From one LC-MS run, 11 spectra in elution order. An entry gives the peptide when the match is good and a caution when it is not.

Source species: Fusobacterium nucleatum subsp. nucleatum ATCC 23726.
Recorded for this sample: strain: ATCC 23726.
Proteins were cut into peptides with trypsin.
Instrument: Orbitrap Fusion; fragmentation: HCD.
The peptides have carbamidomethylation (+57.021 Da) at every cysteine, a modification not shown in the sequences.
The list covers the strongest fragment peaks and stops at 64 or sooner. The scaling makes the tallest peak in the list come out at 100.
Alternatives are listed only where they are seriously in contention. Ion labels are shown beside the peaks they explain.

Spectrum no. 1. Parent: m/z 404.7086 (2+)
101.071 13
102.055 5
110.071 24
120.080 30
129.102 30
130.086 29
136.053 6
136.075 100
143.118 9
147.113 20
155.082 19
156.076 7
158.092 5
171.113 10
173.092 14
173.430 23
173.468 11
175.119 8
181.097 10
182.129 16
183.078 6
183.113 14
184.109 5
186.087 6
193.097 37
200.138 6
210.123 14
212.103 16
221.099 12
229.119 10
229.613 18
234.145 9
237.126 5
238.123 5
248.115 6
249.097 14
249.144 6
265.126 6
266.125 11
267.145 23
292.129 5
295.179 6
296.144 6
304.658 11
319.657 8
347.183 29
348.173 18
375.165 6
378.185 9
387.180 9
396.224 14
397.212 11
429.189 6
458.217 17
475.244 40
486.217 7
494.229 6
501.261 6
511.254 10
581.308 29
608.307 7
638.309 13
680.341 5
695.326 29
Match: none found

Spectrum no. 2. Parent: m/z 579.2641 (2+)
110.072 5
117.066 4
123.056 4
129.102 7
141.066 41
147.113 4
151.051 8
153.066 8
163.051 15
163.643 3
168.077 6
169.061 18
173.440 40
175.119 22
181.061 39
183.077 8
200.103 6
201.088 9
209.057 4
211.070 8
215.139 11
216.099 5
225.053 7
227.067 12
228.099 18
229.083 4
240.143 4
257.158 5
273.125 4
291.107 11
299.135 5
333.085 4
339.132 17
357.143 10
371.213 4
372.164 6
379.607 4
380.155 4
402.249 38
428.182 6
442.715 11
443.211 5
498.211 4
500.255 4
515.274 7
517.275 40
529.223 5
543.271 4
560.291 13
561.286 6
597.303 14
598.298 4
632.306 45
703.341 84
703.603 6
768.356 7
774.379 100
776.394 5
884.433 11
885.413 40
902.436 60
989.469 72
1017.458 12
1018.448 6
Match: none found

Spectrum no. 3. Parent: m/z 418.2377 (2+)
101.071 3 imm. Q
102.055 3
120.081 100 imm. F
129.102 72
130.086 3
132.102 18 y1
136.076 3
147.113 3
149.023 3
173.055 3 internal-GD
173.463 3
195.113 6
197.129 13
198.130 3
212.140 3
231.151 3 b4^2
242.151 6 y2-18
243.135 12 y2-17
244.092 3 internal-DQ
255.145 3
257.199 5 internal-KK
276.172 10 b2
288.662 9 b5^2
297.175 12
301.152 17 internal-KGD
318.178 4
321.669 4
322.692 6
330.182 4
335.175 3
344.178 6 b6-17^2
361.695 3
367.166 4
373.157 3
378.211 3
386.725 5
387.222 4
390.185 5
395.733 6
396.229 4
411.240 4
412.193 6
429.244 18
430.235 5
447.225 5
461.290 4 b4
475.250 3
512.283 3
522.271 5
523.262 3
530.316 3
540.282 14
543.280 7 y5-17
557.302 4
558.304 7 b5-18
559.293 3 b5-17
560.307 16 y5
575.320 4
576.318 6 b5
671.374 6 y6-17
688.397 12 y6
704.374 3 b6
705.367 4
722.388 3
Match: FKKGDQL, moderate, 70%

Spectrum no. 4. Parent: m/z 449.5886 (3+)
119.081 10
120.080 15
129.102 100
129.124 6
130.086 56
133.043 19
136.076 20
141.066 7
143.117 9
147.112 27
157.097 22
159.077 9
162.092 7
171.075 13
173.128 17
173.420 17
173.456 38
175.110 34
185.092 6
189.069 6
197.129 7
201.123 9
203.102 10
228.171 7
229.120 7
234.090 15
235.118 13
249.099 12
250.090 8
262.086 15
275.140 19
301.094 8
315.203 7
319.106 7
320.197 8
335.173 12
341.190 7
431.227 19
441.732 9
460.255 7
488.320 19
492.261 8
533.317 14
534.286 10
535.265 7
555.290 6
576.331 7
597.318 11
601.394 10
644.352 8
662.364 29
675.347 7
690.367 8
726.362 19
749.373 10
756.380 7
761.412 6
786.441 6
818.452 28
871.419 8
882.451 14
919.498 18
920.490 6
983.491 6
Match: no peptide assigned

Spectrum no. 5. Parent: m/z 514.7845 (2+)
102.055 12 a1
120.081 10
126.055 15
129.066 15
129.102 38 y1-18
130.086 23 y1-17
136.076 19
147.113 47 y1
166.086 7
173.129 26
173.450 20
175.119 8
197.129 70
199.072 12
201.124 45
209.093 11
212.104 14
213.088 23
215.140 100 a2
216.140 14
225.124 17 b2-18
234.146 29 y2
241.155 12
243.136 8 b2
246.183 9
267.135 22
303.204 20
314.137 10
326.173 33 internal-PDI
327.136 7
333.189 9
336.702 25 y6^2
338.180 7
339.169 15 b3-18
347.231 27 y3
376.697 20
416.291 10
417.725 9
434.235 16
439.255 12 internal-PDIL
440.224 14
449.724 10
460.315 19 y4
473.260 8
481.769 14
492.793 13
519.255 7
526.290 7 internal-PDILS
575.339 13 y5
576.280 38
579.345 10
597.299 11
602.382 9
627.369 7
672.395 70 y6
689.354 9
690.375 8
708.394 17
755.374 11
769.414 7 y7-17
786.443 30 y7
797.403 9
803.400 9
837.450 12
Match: EINPDILSK, very strong, 99%
Molecular formula: C45H77N11O16
Bonds covered: 7 of 8
From protein: Ser/Thr phosphatase family protein (sbcD, D5RFU6)

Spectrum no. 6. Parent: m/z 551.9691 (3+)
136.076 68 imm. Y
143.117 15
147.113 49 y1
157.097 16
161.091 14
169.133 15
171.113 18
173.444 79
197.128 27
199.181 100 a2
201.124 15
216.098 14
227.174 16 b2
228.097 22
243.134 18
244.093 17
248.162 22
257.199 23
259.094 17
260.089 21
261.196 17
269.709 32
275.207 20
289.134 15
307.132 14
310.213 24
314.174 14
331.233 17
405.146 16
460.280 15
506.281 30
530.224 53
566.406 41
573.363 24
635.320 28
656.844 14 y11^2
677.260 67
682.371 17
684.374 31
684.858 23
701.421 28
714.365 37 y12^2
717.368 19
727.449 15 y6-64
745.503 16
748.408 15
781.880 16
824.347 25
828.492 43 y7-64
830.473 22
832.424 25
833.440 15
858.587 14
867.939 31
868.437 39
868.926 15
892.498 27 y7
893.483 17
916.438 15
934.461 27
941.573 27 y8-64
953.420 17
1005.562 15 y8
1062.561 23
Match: LIDGSYLTVM(+15.99)RLEK, very weak, 35%

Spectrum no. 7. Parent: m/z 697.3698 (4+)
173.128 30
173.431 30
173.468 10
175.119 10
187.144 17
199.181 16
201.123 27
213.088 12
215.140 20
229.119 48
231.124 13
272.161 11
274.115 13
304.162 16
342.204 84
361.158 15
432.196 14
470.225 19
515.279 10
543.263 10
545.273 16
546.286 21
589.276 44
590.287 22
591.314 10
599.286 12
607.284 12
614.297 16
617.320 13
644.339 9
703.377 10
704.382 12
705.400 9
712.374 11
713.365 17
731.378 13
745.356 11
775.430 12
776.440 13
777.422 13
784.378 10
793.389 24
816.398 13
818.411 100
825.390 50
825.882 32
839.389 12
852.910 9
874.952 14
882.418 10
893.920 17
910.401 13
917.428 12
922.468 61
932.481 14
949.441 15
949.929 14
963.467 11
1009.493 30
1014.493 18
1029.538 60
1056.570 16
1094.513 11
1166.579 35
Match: unassigned

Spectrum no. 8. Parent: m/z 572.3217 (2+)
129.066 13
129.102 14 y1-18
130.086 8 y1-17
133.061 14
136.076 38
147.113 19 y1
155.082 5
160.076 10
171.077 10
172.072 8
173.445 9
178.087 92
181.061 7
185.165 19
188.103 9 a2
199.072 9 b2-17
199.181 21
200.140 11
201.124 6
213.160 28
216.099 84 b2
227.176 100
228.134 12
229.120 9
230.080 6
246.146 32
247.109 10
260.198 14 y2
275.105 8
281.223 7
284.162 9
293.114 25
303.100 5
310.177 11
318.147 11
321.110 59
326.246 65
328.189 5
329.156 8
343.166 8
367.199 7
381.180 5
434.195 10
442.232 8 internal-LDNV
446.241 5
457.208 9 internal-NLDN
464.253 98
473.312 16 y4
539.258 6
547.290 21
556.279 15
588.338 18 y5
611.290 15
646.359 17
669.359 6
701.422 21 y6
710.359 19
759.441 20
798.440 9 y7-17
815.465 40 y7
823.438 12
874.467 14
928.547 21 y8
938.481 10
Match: TNINLDNVLK, very strong, 99%
Molecular formula: C49H86N14O17
Bonds covered: 7 of 9
From protein: histidine kinase (HMPREF0397_0440, D5RB55)

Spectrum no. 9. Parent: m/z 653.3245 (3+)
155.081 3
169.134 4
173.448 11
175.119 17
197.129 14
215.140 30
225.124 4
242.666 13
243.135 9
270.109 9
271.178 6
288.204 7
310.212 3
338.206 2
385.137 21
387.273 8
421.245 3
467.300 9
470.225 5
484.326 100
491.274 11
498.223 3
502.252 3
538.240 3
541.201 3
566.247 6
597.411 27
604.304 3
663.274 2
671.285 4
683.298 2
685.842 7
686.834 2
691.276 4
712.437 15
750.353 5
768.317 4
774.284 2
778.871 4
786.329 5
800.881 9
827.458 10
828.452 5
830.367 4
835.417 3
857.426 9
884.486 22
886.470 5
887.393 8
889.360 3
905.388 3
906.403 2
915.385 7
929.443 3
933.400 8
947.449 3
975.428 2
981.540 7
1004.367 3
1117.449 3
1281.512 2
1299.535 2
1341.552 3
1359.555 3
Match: no peptide assigned

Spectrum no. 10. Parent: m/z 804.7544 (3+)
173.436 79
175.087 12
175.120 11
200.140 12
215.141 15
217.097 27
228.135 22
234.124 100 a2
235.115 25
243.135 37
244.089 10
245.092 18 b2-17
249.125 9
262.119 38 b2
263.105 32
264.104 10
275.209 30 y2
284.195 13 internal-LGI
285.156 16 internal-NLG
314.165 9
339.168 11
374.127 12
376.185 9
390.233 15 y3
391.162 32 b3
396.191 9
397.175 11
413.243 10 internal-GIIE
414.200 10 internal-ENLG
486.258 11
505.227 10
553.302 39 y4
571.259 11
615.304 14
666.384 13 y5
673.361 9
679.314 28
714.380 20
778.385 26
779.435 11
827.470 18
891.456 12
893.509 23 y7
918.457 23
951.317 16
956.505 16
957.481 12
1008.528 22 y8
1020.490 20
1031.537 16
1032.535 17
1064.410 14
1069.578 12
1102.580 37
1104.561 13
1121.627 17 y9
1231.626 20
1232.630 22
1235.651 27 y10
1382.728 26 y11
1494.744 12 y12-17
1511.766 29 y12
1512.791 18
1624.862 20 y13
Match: NFENLGIIEFNLDNLIYDKK, very strong, 99%
Molecular formula: C111H170N26O34
Bonds covered: 13 of 19
From protein: Galactokinase (galK, Q8RHD0)

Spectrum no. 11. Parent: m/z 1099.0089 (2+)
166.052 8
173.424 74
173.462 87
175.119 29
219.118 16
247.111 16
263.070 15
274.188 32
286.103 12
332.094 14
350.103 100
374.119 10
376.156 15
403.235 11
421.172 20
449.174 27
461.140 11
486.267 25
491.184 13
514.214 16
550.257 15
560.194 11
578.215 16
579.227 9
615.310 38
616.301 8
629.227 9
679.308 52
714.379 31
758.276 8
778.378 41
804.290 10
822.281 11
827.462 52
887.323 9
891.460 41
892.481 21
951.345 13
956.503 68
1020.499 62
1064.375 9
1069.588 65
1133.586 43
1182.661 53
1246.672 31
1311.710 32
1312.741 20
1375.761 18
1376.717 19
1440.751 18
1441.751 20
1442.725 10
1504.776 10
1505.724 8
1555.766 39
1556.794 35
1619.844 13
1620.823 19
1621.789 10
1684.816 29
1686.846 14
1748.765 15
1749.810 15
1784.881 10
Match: no confident match
Seems to contain ions of: SDM(+15.99)VEDEELLELVEM(+15.99)EVR/2 at m/z 1099.01, with y1 175.119, y2 274.188, b3 350.103, b5 578.215, y5 679.308, y6 778.378, b7 822.281, y7 891.460, y8 1020.499, y9 1133.586, y10 1246.672